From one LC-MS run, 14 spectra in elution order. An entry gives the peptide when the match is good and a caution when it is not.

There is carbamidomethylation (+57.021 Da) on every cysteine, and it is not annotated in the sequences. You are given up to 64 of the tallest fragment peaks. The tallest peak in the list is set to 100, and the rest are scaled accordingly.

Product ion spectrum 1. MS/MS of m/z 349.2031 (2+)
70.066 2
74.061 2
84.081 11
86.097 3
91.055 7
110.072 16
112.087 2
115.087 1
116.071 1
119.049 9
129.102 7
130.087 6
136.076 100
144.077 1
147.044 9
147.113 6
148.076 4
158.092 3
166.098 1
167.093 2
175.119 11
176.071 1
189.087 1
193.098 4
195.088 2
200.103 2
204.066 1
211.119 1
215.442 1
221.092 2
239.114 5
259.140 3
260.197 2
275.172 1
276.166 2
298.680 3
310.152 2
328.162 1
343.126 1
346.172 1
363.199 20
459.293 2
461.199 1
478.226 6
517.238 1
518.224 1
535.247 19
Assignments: 147.113 is y1, 275.172 is y3, 459.293 is y5, 239.114 is b2, 129.102 is y1-H2O, 130.087 is y1-NH3, 211.119 is a2, 74.061 is Imm-T, 84.081 is Imm-K-NH3, 86.097 is Imm-L/I, 110.072 is Imm-H
Assignment: HTIAGAK (confidence 80%)
Precursor neutral mass: 696.392 Da

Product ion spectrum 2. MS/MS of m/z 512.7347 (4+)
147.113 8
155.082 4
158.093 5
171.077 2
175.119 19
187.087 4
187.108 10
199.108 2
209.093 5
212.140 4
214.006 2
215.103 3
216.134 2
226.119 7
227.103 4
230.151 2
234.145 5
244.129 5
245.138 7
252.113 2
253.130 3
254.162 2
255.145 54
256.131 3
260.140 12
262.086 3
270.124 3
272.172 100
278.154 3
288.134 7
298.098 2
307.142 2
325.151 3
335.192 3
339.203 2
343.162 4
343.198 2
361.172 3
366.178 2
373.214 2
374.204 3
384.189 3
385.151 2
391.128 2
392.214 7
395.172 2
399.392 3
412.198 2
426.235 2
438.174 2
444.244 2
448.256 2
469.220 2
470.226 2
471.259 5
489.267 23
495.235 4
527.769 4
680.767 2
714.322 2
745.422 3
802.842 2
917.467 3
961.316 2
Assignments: 147.113 is y1, 234.145 is y2, 335.192 is y3, 392.214 is y4, 489.267 is y5, 245.138 is y5²⁺, 745.422 is y8, 373.214 is y8²⁺, 917.467 is y10, 527.769 is y11²⁺, 802.842 is y15²⁺, 244.129 is b2, 343.198 is b3, 444.244 is b4, 680.767 is b12²⁺, 374.204 is y4-H2O, 471.259 is y5-H2O, 714.322 is y14-NH3²⁺, 226.119 is b2-H2O, 227.103 is b2-NH3, 426.235 is b4-H2O, 216.134 is a2, 256.131 is PGT internal, 343.162 is PGTS internal, 391.128 is TCE internal
Assignment: KDVTCETCHGDGAKPGTSK (confidence 99%)
Theoretical neutral mass: 2046.9099 Da | Explained intensity: 28% | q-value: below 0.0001 | Precursor neutral mass: 2046.910 Da | Order taken from the database: K1-D2, C5-C8, G10-D11, A13-K14

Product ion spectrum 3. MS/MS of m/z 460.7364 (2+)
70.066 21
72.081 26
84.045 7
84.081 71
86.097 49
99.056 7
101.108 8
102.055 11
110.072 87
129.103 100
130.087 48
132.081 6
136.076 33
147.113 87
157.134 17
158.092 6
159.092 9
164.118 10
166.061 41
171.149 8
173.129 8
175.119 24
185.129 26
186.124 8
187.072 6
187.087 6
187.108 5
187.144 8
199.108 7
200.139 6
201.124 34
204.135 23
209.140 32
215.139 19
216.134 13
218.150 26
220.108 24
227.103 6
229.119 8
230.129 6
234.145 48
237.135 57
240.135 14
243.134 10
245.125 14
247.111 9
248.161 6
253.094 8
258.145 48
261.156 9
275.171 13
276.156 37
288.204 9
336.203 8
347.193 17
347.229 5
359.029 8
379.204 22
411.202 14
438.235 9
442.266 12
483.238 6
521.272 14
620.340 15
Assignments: 147.113 is y1, 204.135 is y2, 275.171 is y3, 438.235 is y4, 411.202 is y7²⁺, 237.135 is b2, 336.203 is b3, 483.238 is b4, 129.103 is y1-H2O, 130.087 is y1-NH3, 186.124 is y2-H2O, 187.108 is y2-NH3, 258.145 is y3-NH3, 521.272 is y5-CH4SO, 620.340 is y6-CH4SO, 379.204 is y7-CH4SO²⁺, 209.140 is a2, 72.081 is Imm-V, 84.081 is Imm-K-NH3, 101.108 is Imm-K, 110.072 is Imm-H, 136.076 is Imm-Y
Assignment: VHVM(+15.99)YAGK (confidence 99%)
Theoretical neutral mass: 919.4586 Da | Explained intensity: 54% | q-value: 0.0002 | Precursor neutral mass: 919.458 Da | Order taken from the database: none

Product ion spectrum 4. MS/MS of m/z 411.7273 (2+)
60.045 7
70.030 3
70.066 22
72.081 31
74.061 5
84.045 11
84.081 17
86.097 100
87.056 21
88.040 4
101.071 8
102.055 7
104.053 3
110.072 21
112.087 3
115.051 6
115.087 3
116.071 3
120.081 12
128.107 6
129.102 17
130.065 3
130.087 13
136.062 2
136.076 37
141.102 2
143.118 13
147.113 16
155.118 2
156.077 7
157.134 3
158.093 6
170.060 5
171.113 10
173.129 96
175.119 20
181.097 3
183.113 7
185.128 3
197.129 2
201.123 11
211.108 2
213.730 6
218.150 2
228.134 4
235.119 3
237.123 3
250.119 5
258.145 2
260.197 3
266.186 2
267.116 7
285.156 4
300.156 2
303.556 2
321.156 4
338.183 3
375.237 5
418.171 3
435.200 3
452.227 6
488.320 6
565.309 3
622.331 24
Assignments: 175.119 is y1, 338.183 is y2, 452.227 is y3, 565.309 is y4, 622.331 is y5, 201.123 is b2, 258.145 is b3, 158.093 is y1-NH3, 321.156 is y2-NH3, 435.200 is y3-NH3, 183.113 is b2-H2O, 60.045 is a1, 173.129 is a2, 143.118 is LG-CO internal, 171.113 is LG internal, 228.134 is LN internal, 285.156 is GLN internal, 86.097 is Imm-L/I, 87.056 is Imm-N, 112.087 is Imm-R-NH3, 136.076 is Imm-Y
Assignment: SLGLNYR (confidence 99%)
Theoretical neutral mass: 821.4396 Da | Explained intensity: 57% | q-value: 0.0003 | Precursor neutral mass: 821.440 Da | Order taken from the database: S1-L2

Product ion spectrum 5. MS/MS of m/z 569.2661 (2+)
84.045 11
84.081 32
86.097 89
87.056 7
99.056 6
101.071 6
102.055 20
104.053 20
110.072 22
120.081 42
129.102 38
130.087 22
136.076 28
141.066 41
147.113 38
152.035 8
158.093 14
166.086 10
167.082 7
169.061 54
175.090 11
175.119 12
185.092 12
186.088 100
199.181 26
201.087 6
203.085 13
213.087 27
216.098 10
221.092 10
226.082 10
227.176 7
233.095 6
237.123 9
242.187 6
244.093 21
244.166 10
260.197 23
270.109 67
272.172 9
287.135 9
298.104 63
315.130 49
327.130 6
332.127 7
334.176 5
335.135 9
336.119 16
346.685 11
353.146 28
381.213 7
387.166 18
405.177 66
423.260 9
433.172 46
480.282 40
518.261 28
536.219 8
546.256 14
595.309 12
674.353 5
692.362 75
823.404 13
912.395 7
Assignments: 147.113 is y1, 260.197 is y2, 423.260 is y3, 480.282 is y4, 595.309 is y5, 692.362 is y6, 346.685 is y6²⁺, 823.404 is y7, 186.088 is b2, 315.130 is b3, 129.102 is y1-H2O, 130.087 is y1-NH3, 242.187 is y2-H2O, 674.353 is y6-H2O, 169.061 is b2-NH3, 298.104 is b3-NH3, 158.093 is a2, 287.135 is a3, 185.092 is PD-CO internal, 213.087 is PD internal, 216.098 is NE-CO internal, 221.092 is GY internal, 226.082 is NE-H2O internal, 244.093 is NE internal, 270.109 is PDG internal, 334.176 is GYL internal, 336.119 is DGY internal, 433.172 is PDGY internal, 546.256 is PDGYL internal, 84.045 is Imm-E-H2O, 84.081 is Imm-K-NH3, 86.097 is Imm-L/I, 87.056 is Imm-N, 102.055 is Imm-E, 104.053 is Imm-M, 136.076 is Imm-Y
Assignment: ANEMPDGYLK (confidence 99%)
Theoretical neutral mass: 1136.5172 Da | Explained intensity: 70% | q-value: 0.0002 | Precursor neutral mass: 1136.518 Da | Order taken from the database: A1-N2

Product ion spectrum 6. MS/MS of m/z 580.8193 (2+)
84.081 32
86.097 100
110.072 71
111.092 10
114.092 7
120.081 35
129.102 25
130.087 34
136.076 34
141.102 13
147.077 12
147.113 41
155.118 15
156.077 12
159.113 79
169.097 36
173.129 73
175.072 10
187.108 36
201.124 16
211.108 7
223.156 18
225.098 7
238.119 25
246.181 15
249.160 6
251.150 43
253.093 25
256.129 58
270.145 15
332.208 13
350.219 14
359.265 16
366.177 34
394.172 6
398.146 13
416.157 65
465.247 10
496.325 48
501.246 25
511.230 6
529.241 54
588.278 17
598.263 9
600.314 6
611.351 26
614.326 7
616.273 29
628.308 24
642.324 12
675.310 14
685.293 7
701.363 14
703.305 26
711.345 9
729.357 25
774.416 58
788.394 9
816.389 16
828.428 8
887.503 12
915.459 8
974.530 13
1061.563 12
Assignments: 147.113 is y1, 246.181 is y2, 359.265 is y3, 496.325 is y4, 611.351 is y5, 774.416 is y6, 887.503 is y7, 974.530 is y8, 1061.563 is y9, 187.108 is b2, 915.459 is b8, 129.102 is y1-H2O, 130.087 is y1-NH3, 169.097 is b2-H2O, 256.129 is b3-H2O, 159.113 is a2, 147.077 is SS-CO internal, 173.129 is SI-CO internal, 175.072 is SS internal, 201.124 is SI internal, 223.156 is HL-CO internal, 225.098 is DH-CO internal, 251.150 is HL internal, 253.093 is DH internal, 350.219 is HLV internal, 366.177 is DHL internal, 416.157 is YDH internal, 465.247 is DHLV internal, 529.241 is IYDH internal, 84.081 is Imm-K-NH3, 86.097 is Imm-L/I, 110.072 is Imm-H, 136.076 is Imm-Y
Assignment: VSSIYDHLVK (confidence 99%)
Theoretical neutral mass: 1159.6237 Da | Explained intensity: 72% | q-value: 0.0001 | Precursor neutral mass: 1159.624 Da | Order taken from the database: none

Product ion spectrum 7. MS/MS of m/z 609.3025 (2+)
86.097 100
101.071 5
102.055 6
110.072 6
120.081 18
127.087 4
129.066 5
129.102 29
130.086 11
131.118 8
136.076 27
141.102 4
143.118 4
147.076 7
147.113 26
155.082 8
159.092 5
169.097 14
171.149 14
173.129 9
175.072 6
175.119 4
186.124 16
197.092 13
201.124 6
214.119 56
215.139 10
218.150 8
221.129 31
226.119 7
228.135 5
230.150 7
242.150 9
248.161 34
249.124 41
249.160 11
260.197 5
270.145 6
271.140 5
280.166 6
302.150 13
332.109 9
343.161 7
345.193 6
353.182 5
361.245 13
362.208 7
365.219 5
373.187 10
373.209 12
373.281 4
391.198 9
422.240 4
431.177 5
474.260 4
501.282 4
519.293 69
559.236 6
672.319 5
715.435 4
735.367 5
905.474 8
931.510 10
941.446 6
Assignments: 175.119 is y1, 941.446 is y7, 249.160 is a2, 343.161 is IDN internal, 391.198 is VQY internal, 86.097 is Imm-L/I, 101.071 is Imm-Q, 120.081 is Imm-F, 136.076 is Imm-Y
Assignment: YIDNVQYFR (confidence 90%)
Theoretical neutral mass: 1216.5877 Da | Explained intensity: 23% | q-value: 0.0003 | Precursor neutral mass: 1216.590 Da | Order taken from the database: Y1-I2, D3-F8

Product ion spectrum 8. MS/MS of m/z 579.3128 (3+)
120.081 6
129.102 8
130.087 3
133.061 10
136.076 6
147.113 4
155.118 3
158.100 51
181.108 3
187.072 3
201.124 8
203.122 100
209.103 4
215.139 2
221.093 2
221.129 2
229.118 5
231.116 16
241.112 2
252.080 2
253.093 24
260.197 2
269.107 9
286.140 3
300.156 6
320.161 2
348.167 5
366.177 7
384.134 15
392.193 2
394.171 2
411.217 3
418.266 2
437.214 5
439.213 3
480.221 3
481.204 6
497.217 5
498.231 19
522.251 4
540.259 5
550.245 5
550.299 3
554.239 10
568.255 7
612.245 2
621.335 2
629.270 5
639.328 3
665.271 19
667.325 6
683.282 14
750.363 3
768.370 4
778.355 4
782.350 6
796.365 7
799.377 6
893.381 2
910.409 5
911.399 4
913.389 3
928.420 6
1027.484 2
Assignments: 147.113 is y1, 418.266 is y4, 209.103 is b2, 437.214 is b4, 550.299 is b5, 621.335 is b6, 129.102 is y1-H2O, 130.087 is y1-NH3, 201.124 is y4-NH3²⁺, 181.108 is a2
Assignment: HAIDIAEPGDTVVLASK (confidence 90%)
Theoretical neutral mass: 1734.9152 Da | Explained intensity: 8% | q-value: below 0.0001 | Precursor neutral mass: 1734.917 Da | Order taken from the database: H1-A2, I3-D4, E7-V13, L14-S16

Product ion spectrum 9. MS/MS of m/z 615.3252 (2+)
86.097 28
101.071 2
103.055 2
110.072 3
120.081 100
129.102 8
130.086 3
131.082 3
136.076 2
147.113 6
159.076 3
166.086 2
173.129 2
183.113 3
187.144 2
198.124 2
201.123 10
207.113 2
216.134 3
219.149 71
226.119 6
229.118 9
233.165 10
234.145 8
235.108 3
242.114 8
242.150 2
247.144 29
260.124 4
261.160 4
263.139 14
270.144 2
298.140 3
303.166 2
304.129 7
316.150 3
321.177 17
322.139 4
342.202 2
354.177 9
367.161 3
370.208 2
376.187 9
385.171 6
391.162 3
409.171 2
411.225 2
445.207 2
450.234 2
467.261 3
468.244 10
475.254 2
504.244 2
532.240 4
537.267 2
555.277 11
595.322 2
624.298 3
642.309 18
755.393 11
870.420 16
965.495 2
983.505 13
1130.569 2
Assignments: 147.113 is y1, 234.145 is y2, 321.177 is y3, 468.244 is y4, 555.277 is y5, 642.309 is y6, 755.393 is y7, 870.420 is y8, 983.505 is y9, 1130.569 is y10, 247.144 is b2, 475.254 is b4, 129.102 is y1-H2O, 130.086 is y1-NH3, 216.134 is y2-H2O, 303.166 is y3-H2O, 450.234 is y4-H2O, 537.267 is y5-H2O, 624.298 is y6-H2O, 965.495 is y9-H2O, 219.149 is a2, 173.129 is IS-CO internal, 183.113 is IS-H2O internal, 201.123 is IS internal, 207.113 is SF-CO internal, 229.118 is LD internal, 233.165 is FL-CO internal, 235.108 is SF internal, 261.160 is FL internal, 298.140 is DIS-H2O internal, 304.129 is SSF-H2O internal, 316.150 is DIS internal, 322.139 is SSF internal, 342.202 is LDI internal, 376.187 is FLD internal, 409.171 is SSFS internal, 86.097 is Imm-L/I, 120.081 is Imm-F
Assignment: VFLDISSFSSK (confidence 99%)
Theoretical neutral mass: 1228.6340 Da | Explained intensity: 83% | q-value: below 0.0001 | Precursor neutral mass: 1228.636 Da | Order taken from the database: none

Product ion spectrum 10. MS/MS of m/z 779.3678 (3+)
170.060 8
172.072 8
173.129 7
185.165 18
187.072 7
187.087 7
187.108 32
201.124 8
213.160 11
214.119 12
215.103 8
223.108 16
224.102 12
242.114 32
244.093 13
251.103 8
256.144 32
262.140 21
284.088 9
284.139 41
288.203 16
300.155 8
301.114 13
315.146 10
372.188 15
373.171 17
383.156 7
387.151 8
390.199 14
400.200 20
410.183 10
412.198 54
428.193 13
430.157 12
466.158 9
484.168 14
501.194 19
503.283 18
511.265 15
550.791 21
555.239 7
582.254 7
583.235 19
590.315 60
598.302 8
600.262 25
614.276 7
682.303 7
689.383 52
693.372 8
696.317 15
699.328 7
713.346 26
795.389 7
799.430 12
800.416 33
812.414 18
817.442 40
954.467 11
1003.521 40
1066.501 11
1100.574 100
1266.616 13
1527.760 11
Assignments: 288.203 is y2, 1066.501 is y9, 1266.616 is y11, 215.103 is b2, 614.276 is b6, 187.108 is a2
Assignment: DVGNIDGVYHSIAFANMEDLR (confidence 85%)
Theoretical neutral mass: 2335.0903 Da | Explained intensity: 7% | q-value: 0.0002 | Precursor neutral mass: 2335.082 Da | Order taken from the database: D1-V2, G3-D6, G7-H10, S11-I12, A13-D19, L20-R21

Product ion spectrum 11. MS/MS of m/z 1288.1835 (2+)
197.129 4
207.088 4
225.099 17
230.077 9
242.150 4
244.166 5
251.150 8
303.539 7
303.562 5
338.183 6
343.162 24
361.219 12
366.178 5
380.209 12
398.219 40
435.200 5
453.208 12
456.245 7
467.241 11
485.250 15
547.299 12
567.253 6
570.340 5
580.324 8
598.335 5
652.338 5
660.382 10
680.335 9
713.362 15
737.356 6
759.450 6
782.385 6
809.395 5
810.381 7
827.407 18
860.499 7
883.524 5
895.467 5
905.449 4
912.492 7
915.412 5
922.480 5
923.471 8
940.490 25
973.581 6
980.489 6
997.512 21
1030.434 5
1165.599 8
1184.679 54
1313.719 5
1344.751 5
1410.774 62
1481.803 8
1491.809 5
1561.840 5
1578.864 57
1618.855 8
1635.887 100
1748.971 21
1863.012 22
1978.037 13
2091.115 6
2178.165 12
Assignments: 361.219 is y3, 547.299 is y4, 660.382 is y5, 759.450 is y6, 860.499 is y7, 973.581 is y8, 1184.679 is y10, 1313.719 is y11, 1410.774 is y12, 1481.803 is y13, 1578.864 is y14, 1635.887 is y15, 1748.971 is y16, 1863.012 is y17, 1978.037 is y18, 2091.115 is y19, 2178.165 is y20, 398.219 is b3, 485.250 is b4, 598.335 is b5, 713.362 is b6, 827.407 is b7, 940.490 is b8, 997.512 is b9, 1165.599 is b11, 1561.840 is y14-NH3, 1618.855 is y15-NH3, 380.209 is b3-H2O, 467.241 is b4-H2O, 580.324 is b5-H2O, 809.395 is b7-H2O, 810.381 is b7-NH3, 922.480 is b8-H2O, 923.471 is b8-NH3, 980.489 is b9-NH3, 570.340 is a5, 912.492 is a8, 207.088 is HS-H2O internal, 225.099 is HS internal, 230.077 is DN internal, 251.150 is LH internal, 338.183 is LHS internal, 343.162 is LDN internal, 453.208 is HSLD internal, 456.245 is LDNL internal
Assignment: FLHSLDNLGPAPEPNLTVLWSVR (confidence 99%)
Theoretical neutral mass: 2574.3595 Da | Explained intensity: 88% | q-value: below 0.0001 | Precursor neutral mass: 2574.352 Da | Order taken from the database: F1-H3, P14-N15, S21-R23

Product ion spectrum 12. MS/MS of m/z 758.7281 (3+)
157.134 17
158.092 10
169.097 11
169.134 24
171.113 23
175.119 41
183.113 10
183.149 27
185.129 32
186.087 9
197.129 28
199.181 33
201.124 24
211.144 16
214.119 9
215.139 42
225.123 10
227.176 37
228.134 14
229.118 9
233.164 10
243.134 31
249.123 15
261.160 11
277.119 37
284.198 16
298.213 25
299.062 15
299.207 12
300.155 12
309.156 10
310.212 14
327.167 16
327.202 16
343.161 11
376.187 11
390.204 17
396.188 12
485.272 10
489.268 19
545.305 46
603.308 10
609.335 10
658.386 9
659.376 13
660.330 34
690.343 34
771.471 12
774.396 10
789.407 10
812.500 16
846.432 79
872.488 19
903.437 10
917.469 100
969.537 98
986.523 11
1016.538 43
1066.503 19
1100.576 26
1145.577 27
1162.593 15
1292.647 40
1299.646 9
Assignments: 489.268 is y4, 659.376 is y6, 774.396 is y7, 903.437 is y8, 1066.503 is y9, 1016.538 is y18²⁺, 243.134 is b2, 225.123 is b2-H2O, 215.139 is a2
Assignment: ELIPVINGQMIYEDAVNDLK (confidence 90%)
Theoretical neutral mass: 2273.1613 Da | Explained intensity: 14% | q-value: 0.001 | Precursor neutral mass: 2273.162 Da | Order taken from the database: E1-L2, I3-I11, A15-V16, N17-K20
Another precursor seems to contribute: LAIAPTQSISYVQNATSSVMPIVDQIER (4+, m/z 758.65): 175.119 is y1, 185.129 is b2, 298.213 is b3, 545.305 is y4, 660.330 is y5, 872.488 is y7, 969.537 is y8, 1100.576 is y9

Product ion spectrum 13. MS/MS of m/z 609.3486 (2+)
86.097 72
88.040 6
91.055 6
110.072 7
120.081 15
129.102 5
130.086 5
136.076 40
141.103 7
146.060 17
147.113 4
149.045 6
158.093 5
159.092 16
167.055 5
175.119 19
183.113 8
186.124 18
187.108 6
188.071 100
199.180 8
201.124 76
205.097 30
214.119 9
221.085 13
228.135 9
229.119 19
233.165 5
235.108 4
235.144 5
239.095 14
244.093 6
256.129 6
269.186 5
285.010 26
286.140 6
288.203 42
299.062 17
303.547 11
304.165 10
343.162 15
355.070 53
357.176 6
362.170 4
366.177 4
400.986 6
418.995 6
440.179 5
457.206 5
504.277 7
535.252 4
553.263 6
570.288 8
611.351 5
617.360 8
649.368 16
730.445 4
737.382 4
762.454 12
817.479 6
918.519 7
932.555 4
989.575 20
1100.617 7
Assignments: 175.119 is y1, 288.203 is y2, 649.368 is y5, 762.454 is y6, 932.555 is y8, 989.575 is y9, 229.119 is b2, 286.140 is b3, 343.162 is b4, 158.093 is y1-NH3, 88.040 is a1, 201.124 is a2, 228.135 is LGG internal, 362.170 is FVD internal, 86.097 is Imm-L/I, 120.081 is Imm-F
Assignment: DLGGLIFVDLR (confidence 99%)
Theoretical neutral mass: 1216.6816 Da | Explained intensity: 38% | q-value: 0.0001 | Precursor neutral mass: 1216.683 Da | Order taken from the database: D1-L2, F7-D9

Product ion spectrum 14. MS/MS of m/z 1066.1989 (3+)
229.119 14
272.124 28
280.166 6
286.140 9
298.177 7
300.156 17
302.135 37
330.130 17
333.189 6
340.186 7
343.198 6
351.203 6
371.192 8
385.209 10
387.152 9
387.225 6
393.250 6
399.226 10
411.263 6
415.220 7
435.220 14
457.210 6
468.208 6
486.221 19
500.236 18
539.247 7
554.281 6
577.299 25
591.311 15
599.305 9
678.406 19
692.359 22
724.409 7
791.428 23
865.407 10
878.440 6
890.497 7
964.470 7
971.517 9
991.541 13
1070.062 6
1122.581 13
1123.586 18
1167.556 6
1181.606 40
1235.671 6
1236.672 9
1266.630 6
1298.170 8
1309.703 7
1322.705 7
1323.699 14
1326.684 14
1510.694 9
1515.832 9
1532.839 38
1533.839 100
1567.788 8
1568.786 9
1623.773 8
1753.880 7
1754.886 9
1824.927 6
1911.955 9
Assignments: 678.406 is y6, 1181.606 is y10, 591.311 is y10²⁺, 1309.703 is y11, 1567.788 is y13, 1753.880 is y15, 1824.927 is y16, 1911.955 is y17, 302.135 is b3, 415.220 is b4, 387.225 is a4, 1568.786 is y13 isotope, 1754.886 is y15 isotope
Assignment: SVDIMGPLMDLLSASVEEKPYNEPGIVHR (confidence 90%)
Theoretical neutral mass: 3195.5944 Da | Explained intensity: 22% | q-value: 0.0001 | Precursor neutral mass: 3195.575 Da | Order taken from the database: S1-D3, M5-L12, S15-V16, P20-E23, P24-R29

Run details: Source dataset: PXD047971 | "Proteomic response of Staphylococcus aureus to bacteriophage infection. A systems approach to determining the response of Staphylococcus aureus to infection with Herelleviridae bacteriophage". Sample origin: Staphylococcus aureus. Cells were lysed with lysostaphin and deoxycholate, reduced with TCEP, alkylated with chloroacetamide, precipitated with chloroform-methanol, digested with trypsin and desalted on C18. Analysis was by nanoLC reversed-phase C18 on a Q Exactive HF-X with nano-ESI. Sample details: strain: SA191REV (sequence type 239); material: cells; medium: LB. Proteins were proteolysed with trypsin.